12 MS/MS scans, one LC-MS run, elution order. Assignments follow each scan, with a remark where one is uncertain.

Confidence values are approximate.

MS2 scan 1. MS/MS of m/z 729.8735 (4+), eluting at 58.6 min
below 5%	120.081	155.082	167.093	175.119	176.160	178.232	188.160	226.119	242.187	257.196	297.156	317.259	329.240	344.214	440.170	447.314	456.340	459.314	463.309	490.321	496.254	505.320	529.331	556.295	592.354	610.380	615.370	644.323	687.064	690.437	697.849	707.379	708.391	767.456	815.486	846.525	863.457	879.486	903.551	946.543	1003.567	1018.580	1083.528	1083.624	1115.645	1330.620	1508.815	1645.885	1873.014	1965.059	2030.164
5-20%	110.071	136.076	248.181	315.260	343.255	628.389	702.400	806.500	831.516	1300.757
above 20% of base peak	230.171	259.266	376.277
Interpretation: (tmt)-ANNN(deam)SGNSNNLLVPGAAQAIDQM(ox)K(tmt) (confidence 0.10) or (tmt)-ANN(deam)NSGNSNNLLVPGAAQAIDQM(ox)K(tmt) (confidence 0.10) or (tmt)-AN(deam)NNSGNSNNLLVPGAAQAIDQM(ox)K(tmt) (confidence 0.10)
Too few site-determining ions to place the modification firmly.
Neutral mass: 2915.465 Da
Annotation for the first candidate:
mz,ion
376.277,y1+
879.486,y5+
644.323,b4+
1330.620,b11+
459.314,y2-CH4SO+
702.400,y4-CH4SO+
815.486,y5-CH4SO+
230.171,whole tag

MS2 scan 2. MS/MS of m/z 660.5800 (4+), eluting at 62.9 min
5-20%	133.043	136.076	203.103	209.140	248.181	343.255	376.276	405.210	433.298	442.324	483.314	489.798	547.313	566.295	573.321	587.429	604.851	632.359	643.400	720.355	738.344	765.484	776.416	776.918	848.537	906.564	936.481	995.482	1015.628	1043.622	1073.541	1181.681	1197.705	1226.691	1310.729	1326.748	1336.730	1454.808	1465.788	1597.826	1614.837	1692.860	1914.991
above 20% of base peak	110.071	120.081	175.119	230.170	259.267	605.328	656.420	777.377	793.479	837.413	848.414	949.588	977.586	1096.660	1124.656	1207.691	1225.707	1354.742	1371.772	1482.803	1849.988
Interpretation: (tmt)-K(tmt)FNEFTEQC(cam)FAGN(deam)SLTER at M+2 (confidence 0.90)
Protein: Uncharacterized protein YurZ (yurZ, O32166) | Neutral mass: 2638.291 Da (M+2 peak) | Order not shown by the fragments: F2-N3, S14-L15, T16-E17
Annotation:
mz,ion
175.119,y1+
405.210,y3+
605.328,y5+
720.355,y6+
777.377,y7+
848.414,y8+
995.482,y9+
587.429,b1+
848.537,b3+
977.586,b4+
1124.656,b5+
1225.707,b6+
1354.742,b7+
1482.803,b8+
1207.691,b6-H2O+
1336.730,b7-H2O+
1465.788,b8-NH3+
949.588,a4+
1096.660,a5+
1197.705,a6+
1326.748,a7+
1454.808,a8+
120.081,imm(F)
133.043,imm(C(cam))
230.170,whole tag

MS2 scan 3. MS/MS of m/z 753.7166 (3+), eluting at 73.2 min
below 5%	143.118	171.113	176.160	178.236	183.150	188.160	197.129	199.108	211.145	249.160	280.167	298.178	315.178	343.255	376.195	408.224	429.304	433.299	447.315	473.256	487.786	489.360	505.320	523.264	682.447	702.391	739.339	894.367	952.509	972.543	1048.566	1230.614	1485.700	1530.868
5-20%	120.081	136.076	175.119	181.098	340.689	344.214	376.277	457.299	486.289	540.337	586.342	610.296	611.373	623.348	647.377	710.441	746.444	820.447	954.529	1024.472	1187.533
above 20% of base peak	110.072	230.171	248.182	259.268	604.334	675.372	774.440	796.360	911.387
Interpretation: (tmt)-NIM(ox)AVPTVYLN(deam)GESFGSGR at M+1 (confidence 0.90)
Protein: NADH dehydrogenase (ahpF, P42974) | Neutral mass: 2258.128 Da (M+1 peak) | Order not shown by the fragments: P6-T7, G16-G18
Annotation:
mz,ion
175.119,y1+
376.195,y4+
523.264,y5+
610.296,y6+
739.339,y7+
796.360,y8+
911.387,y9+
1024.472,y10+
1187.533,y11+
344.214,b1+
457.299,b2+
604.334,b3+
675.372,b4+
774.440,b5+
972.543,b7+
894.367,y9-NH3+
540.337,b3-CH4SO+
611.373,b4-CH4SO+
710.441,b5-CH4SO+
954.529,b7-H2O+
429.304,a2+
647.377,a4+
746.444,a5+
143.118,int(AV-CO)
171.113,int(AV)
181.098,int(PT-H2O)
197.129,int(VP)
199.108,int(PT)
280.167,int(VPT-H2O)
298.178,int(VPT)
120.081,imm(F)
136.076,imm(Y)
230.171,whole tag

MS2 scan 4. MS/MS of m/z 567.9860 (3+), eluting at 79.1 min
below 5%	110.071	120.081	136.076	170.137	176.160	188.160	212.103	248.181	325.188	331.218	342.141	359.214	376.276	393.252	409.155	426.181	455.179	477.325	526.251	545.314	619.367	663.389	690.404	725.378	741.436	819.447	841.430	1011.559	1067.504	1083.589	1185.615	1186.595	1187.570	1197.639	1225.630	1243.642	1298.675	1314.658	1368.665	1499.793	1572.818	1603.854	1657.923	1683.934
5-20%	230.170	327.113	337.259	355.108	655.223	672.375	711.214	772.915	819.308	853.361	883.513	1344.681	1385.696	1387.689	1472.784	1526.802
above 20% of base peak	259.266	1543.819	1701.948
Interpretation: (tmt)-EFLAEVVGETK(tmt) + a sodium ion in place of a proton (+21.982 Da) (site open) (confidence 0.40)
Neutral mass: 1700.936 Da
Annotation:
mz,ion
376.276,y1+
477.325,y2+
883.513,y6+
1083.589,y8+
672.375,y10++
359.214,b1+
619.367,b3+
690.404,b4+
819.447,b5+
1225.630,b9+
331.218,a1+
1197.639,a9+
1701.948,precursor+
120.081,imm(F)
230.170,whole tag

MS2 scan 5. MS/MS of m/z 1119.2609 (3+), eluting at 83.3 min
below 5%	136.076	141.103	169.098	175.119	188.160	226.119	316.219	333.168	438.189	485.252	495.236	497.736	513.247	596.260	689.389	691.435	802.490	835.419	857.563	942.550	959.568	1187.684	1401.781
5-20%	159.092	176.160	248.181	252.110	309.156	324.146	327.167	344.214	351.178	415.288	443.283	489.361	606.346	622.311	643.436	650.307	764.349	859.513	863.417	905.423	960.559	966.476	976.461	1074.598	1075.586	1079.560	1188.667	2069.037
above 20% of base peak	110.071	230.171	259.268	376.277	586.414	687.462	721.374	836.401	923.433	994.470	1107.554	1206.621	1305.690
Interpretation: (tmt)-NVYDDSAIVVPAGTWHNVIN(deam)TGN(deam)TPLK(tmt) (confidence 0.85) or (tmt)-NVYDDSAIVVPAGTWHN(deam)VINTGN(deam)TPLK(tmt) (confidence 0.05)
Too few site-determining ions to place the modification firmly.
Protein: Uncharacterized protein YrkC (yrkC, P54430) | Neutral mass: 3354.761 Da | Order not shown by the fragments: P11-H16
Annotation for the first candidate:
mz,ion
376.277,y1+
489.361,y2+
586.414,y3+
687.462,y4+
802.490,y5+
859.513,y6+
960.559,y7+
1075.586,y8+
1188.667,y9+
1401.781,y11+
344.214,b1+
443.283,b2+
606.346,b3+
721.374,b4+
836.401,b5+
923.433,b6+
994.470,b7+
1107.554,b8+
1206.621,b9+
1305.690,b10+
2069.037,b17+
942.550,y7-H2O+
905.423,b6-H2O+
976.461,b7-H2O+
316.219,a1+
415.288,a2+
966.476,a7+
1079.560,a8+
141.103,int(PA-CO)
169.098,int(PA)
226.119,int(PAG)
252.110,int(HN)
324.146,int(WH)
327.167,int(PAGT)
351.178,int(HNV)
438.189,int(WHN)
513.247,int(PAGTW)
650.307,int(PAGTWH)
110.071,imm(H)
136.076,imm(Y)
159.092,imm(W)
230.171,whole tag

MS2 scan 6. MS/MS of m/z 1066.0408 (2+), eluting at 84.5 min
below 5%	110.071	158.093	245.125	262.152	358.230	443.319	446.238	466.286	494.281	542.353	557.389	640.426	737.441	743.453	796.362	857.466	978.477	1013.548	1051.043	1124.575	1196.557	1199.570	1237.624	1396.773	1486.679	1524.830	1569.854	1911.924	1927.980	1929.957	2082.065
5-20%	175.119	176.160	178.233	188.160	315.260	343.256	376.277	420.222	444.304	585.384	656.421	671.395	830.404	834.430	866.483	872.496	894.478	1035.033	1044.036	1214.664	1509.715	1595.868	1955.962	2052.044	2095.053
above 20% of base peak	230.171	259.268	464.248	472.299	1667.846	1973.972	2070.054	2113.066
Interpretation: (tmt)-LEIASEFGVNLGADTTSR, carrying a sodium ion in place of a proton (+21.982 Da) at an undetermined site (confidence 0.90)
Neutral mass: 2130.067 Da
Annotation:
mz,ion
175.119,y1+
262.152,y2+
464.248,y4+
1237.624,y12+
830.404,y16++
343.256,b1+
472.299,b2+
585.384,b3+
656.421,b4+
743.453,b5+
894.478,b6+
1667.846,b14+
158.093,y1-NH3+
245.125,y2-NH3+
446.238,y4-H2O+
315.260,a1+
444.304,a2+
557.389,a3+
866.483,a6+
230.171,whole tag

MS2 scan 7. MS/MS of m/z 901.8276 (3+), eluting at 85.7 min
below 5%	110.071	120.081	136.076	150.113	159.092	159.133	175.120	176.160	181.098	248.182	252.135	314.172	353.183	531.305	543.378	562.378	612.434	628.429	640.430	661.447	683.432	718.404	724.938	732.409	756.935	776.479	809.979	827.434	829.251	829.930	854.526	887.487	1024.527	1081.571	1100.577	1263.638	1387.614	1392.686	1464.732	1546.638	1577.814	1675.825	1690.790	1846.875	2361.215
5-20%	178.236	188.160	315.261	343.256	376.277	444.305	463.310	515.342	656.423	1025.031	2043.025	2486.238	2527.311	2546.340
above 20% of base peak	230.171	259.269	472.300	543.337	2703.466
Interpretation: (tmt)-LEALPTATTLAEYSSQDVVSK(tmt) + a sodium ion in place of a proton (+21.982 Da) (site open) (confidence 0.90)
Protein: Uncharacterized protein YteA (yteA, P42408) | Neutral mass: 2702.461 Da
Annotation:
mz,ion
376.277,y1+
463.310,y2+
562.378,y3+
661.447,y4+
1100.577,y8+
1263.638,y9+
1392.686,y10+
1024.527,y17++
2361.215,y20+
343.256,b1+
472.300,b2+
543.337,b3+
656.423,b4+
854.526,b6+
2043.025,b17+
315.261,a1+
444.305,a2+
515.342,a3+
628.429,a4+
2703.466,precursor+
314.172,int(EAL)
136.076,imm(Y)
230.171,whole tag

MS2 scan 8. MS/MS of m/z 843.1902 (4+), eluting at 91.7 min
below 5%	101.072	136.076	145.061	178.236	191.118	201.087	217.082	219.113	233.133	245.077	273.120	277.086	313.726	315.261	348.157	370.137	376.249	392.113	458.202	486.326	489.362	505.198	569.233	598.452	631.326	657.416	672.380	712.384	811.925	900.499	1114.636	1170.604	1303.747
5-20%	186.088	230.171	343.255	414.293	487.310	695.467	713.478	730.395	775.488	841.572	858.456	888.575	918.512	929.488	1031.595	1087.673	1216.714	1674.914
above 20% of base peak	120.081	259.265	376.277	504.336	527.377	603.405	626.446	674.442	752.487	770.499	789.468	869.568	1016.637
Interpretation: (tmt)-N(deam)GQTVQAGTTIAQTIDM(ox)DNLYITANIK(tmt) (confidence 0.85)
Protein: Putative efflux system component YhbJ (yhbJ, O31593) | Neutral mass: 3368.732 Da | Order not shown by the fragments: N1-T4, G8-Y21
Annotation:
mz,ion
376.277,y1+
489.362,y2+
603.405,y3+
674.442,y4+
775.488,y5+
888.575,y6+
631.326,b4+
730.395,b5+
858.456,b6+
929.488,b7+
657.416,y4-NH3+
712.384,b5-H2O+
1170.604,b10-H2O+
101.072,imm(Q)
136.076,imm(Y)
230.171,whole tag

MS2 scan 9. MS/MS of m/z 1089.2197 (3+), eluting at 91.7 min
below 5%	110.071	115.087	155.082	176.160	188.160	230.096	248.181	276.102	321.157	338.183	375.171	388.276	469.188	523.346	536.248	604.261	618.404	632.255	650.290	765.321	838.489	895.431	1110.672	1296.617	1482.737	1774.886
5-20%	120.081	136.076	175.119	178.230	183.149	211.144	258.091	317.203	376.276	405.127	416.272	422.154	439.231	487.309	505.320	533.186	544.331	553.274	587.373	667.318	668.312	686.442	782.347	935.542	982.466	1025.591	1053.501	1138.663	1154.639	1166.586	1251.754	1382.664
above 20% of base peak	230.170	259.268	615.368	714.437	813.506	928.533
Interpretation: (tmt)-SVAGAVVDPLLPC(cam)M(ox)QVSELASLN(deam)NNTYR at M+1 (confidence 0.90)
Protein: NAD kinase 2 (nadK2, O34934) | Neutral mass: 3264.637 Da (M+1 peak) | Order not shown by the fragments: P12-V16, S17-E18
Annotation:
mz,ion
175.119,y1+
338.183,y2+
439.231,y3+
553.274,y4+
667.318,y5+
782.347,y6+
895.431,y7+
982.466,y8+
1053.501,y9+
1166.586,y10+
1382.664,y12+
317.203,b1+
416.272,b2+
487.309,b3+
544.331,b4+
615.368,b5+
714.437,b6+
813.506,b7+
928.533,b8+
1025.591,b9+
1138.663,b10+
1251.754,b11+
321.157,y2-NH3+
536.248,y4-NH3+
650.290,y5-NH3+
765.321,y6-NH3+
388.276,a2+
587.373,a5+
686.442,a6+
1110.672,a10+
183.149,int(PL-CO)
211.144,int(PL)
230.096,int(PC(cam)-CO)
258.091,int(PC(cam))
276.102,int(M(ox)Q)
375.171,int(M(ox)QV)
405.127,int(PC(cam)M(ox))
533.186,int(PC(cam)M(ox)Q)
632.255,int(PC(cam)M(ox)QV)
136.076,imm(Y)
230.170,whole tag

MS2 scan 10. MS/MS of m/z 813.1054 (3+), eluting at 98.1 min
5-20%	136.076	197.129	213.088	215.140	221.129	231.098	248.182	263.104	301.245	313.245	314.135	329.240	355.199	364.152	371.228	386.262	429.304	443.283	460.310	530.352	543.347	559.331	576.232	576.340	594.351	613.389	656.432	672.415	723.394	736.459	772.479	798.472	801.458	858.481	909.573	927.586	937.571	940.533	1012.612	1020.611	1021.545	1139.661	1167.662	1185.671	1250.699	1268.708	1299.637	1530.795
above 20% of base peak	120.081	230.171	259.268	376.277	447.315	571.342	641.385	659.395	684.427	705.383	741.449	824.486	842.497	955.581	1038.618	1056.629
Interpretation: (tmt)-VNQIGTLTET(-h2o)FDAIEM(ox)AK(tmt) (confidence 0.75) or (tmt)-VNQIGTLT(-h2o)ETFDAIEM(ox)AK(tmt) (confidence 0.05)
Too few site-determining ions to place the modification firmly.
Neutral mass: 2436.294 Da
Annotation for the first candidate:
mz,ion
376.277,y1+
447.315,y2+
594.351,y3+
723.394,y4+
329.240,b1+
443.283,b2+
571.342,b3+
684.427,b4+
741.449,b5+
842.497,b6+
955.581,b7+
1056.629,b8+
1185.671,b9+
1268.708,b10+
1530.795,b12+
429.304,y2-H2O+
530.352,y3-CH4SO+
576.340,y3-H2O+
659.395,y4-CH4SO+
705.383,y4-H2O+
772.479,y5-CH4SO+
824.486,b6-H2O+
937.571,b7-H2O+
1038.618,b8-H2O+
1167.662,b9-H2O+
1250.699,b10-H2O+
301.245,a1+
543.347,a3+
656.432,a4+
927.586,a7+
197.129,int(TL-H2O)
213.088,int(ET(-h2o))
215.140,int(TL)
231.098,int(TE)
263.104,int(FD)
314.135,int(TET(-h2o))
120.081,imm(F)
230.171,whole tag

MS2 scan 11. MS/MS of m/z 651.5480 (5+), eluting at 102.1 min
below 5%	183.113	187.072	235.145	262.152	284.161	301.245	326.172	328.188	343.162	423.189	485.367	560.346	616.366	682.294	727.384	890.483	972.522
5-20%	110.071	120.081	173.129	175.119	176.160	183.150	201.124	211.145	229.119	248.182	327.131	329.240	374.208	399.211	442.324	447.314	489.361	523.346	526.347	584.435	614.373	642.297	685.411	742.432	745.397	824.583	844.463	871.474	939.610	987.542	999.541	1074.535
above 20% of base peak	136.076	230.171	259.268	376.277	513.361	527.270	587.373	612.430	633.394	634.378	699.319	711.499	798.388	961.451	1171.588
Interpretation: (tmt)-VLAVVLDAGTNQESLLNDPLYVGN(deam)QHSR at M+1 (confidence 0.85)
Protein: NAD-dependent malic enzyme 3 (malS, O34389) | Neutral mass: 3252.704 Da (M+1 peak) | Order not shown by the fragments: A8-D18
Annotation:
mz,ion
175.119,y1+
262.152,y2+
399.211,y3+
527.270,y4+
642.297,y5+
699.319,y6+
798.388,y7+
961.451,y8+
1074.535,y9+
1171.588,y10+
329.240,b1+
442.324,b2+
513.361,b3+
612.430,b4+
711.499,b5+
824.583,b6+
939.610,b7+
682.294,y6-NH3+
301.245,a1+
485.367,a3+
584.435,a4+
173.129,int(SL-CO)
183.113,int(SL-H2O)
183.150,int(PL-CO)
187.072,int(DA)
201.124,int(SL)
211.145,int(PL)
229.119,int(LD)
326.172,int(DPL)
327.131,int(NDP)
328.188,int(VLD)
343.162,int(LND)
374.208,int(PLY)
110.071,imm(H)
136.076,imm(Y)
230.171,whole tag

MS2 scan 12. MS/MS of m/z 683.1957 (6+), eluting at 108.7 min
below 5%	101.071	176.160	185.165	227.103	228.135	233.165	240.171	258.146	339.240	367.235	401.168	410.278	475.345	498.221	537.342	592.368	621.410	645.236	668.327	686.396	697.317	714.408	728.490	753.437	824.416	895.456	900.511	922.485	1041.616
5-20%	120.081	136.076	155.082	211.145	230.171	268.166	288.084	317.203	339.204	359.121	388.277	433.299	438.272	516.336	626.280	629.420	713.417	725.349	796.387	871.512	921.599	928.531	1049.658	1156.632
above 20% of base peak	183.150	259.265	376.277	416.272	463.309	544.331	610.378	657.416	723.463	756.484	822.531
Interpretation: (tmt)-SVQLVN(deam)GIDEDM(ox)NSYTVGPIVANGDPIGAVVIFSK(tmt) (confidence 0.90)
Protein: Stage V sporulation protein T (spoVT, P37554) | Neutral mass: 4093.131 Da | Order not shown by the fragments: D9-I27, G28-A29
Annotation:
mz,ion
376.277,y1+
463.309,y2+
610.378,y3+
723.463,y4+
822.531,y5+
921.599,y6+
1049.658,y8+
317.203,b1+
416.272,b2+
544.331,b3+
657.416,b4+
756.484,b5+
871.512,b6+
928.531,b7+
1041.616,b8+
592.368,y3-H2O+
388.277,a2+
516.336,a3+
629.420,a4+
728.490,a5+
155.082,int(GP)
183.150,int(PI-CO)
211.145,int(PI)
228.135,int(VQ)
258.146,int(TVG)
268.166,int(GPI)
339.204,int(PIGA)
367.235,int(VGPI)
401.168,int(N(deam)GID)
438.272,int(PIGAV)
537.342,int(PIGAVV)
101.071,imm(Q)
120.081,imm(F)
136.076,imm(Y)
230.171,whole tag

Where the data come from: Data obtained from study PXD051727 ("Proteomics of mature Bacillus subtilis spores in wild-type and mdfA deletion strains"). This sample is of Bacillus subtilis PY79 origin. Conditions of this sample: strain: PY79; material: mature spores; extract: high pH reversed-phase peptide fraction; fraction: 4. Proteins were cut into peptides with trypsin. Spectra were acquired on Orbitrap Fusion.